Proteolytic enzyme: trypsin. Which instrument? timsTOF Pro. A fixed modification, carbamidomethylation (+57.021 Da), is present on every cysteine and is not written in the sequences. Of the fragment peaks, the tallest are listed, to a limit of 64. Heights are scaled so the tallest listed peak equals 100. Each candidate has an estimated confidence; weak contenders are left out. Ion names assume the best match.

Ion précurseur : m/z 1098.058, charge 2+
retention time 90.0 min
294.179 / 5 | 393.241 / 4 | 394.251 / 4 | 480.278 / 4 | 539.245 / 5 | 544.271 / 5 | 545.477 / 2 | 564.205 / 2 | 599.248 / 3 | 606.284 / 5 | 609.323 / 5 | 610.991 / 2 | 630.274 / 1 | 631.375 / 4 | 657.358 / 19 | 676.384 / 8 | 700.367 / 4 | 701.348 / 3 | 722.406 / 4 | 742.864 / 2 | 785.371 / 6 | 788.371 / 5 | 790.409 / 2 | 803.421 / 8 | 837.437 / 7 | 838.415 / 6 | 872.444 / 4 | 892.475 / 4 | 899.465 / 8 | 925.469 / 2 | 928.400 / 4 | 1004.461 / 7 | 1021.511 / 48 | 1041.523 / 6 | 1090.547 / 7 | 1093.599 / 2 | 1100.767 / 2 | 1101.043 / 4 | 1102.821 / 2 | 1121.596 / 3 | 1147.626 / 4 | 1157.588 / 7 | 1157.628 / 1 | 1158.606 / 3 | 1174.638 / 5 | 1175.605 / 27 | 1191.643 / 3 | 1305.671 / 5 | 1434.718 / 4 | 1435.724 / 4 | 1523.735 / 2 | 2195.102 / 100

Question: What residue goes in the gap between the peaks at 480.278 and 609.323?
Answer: The distance between the peaks is 129.045, which fits the residue mass of glutamate (E), 129.043.

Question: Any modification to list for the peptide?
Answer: No, none.

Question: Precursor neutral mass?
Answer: 2194.101 Da, where the mass equals 2 times (m/z − 1.00728).

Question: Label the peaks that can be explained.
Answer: y2 294.179, y4 480.278, y5 609.323, y6 722.406, y7 837.437, y9 1021.511, y11 1191.643, y12 1305.671, y13 1434.718, y19(2+) 1041.523, b5-17 544.271, b6-17 657.358, b8-18 872.444, b11-17 1157.588, y13+i 1435.724

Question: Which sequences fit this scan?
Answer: LYIGNLSENAVPSDLESVFK (0.99)

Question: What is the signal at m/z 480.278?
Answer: m/z 480.278 is y4: the last 4 residues (SVFK), charge 1+.

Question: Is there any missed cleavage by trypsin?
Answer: There are none.